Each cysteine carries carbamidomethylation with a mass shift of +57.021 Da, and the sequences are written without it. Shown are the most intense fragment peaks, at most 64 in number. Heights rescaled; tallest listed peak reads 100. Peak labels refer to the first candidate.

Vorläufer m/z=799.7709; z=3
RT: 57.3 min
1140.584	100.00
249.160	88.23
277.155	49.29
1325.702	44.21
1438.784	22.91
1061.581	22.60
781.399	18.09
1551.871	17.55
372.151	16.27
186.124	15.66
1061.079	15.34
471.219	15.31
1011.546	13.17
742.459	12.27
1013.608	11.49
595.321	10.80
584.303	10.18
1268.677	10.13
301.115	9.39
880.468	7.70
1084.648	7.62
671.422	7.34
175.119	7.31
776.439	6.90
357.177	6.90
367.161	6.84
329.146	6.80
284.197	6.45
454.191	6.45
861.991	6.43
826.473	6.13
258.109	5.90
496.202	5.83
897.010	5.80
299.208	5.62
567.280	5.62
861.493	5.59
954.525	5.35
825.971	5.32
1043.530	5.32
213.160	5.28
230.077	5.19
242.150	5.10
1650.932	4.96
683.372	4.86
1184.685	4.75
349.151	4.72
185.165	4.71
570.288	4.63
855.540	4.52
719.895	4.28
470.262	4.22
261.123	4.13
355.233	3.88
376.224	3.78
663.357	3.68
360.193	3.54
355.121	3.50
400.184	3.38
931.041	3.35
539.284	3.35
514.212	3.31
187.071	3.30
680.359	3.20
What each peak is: 175.119 = y1 +R | 595.321 = y5 | 781.399 = y6 +W | 880.468 = y7 +V | 1043.530 = y8 +Y | 1140.584 = y9 +P | 1268.677 = y10 +K | 1325.702 = y11 +G | 663.357 = y11²⁺ | 1438.784 = y12 +L | 719.895 = y12²⁺ | 1551.871 = y13 +L | 776.439 = y13²⁺ | 1650.932 = y14 +V | 825.971 = y14²⁺ | 861.493 = y15²⁺ +A | 897.010 = y16²⁺ +A | 954.525 = y17²⁺ +D | 1011.546 = y18²⁺ +N | 1061.079 = y19²⁺ +V | 277.155 = b2 +YL | 376.224 = b3 +V | 249.160 = a2 | 185.165 = int LV-CO | 186.124 = int GK | 187.071 = int DA | 213.160 = int LV | 230.077 = int ND | 242.150 = int AAV | 258.109 = int DAA | 261.123 = int PY | 284.197 = int AVL | 299.208 = int LGK | 301.115 = int NDA | 329.146 = int VND | 355.233 = int AAVL | 357.177 = int DAAV | 360.193 = int PYV | 372.151 = int NDAA | 400.184 = int VNDA | 826.473 = y14²⁺ isotope | 861.991 = y15²⁺ isotope | 1061.581 = y19²⁺ isotope
Top hit: YLVNDAAVLLGKPYVWGSIYR
Confidence: secure, 99%
Close rivals: none in contention
Share of listed intensity explained: 82%
Organism: Frankia alni
Measured neutral mass: 2396.291 Da

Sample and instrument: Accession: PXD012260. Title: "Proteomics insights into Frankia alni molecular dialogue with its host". This one is from Frankia alni ACN14a. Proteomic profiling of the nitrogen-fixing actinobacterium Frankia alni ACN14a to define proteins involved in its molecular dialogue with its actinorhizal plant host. Recorded for this sample: strain: ACN14a. Cleaved with trypsin. Acquisition instrument: Q Exactive.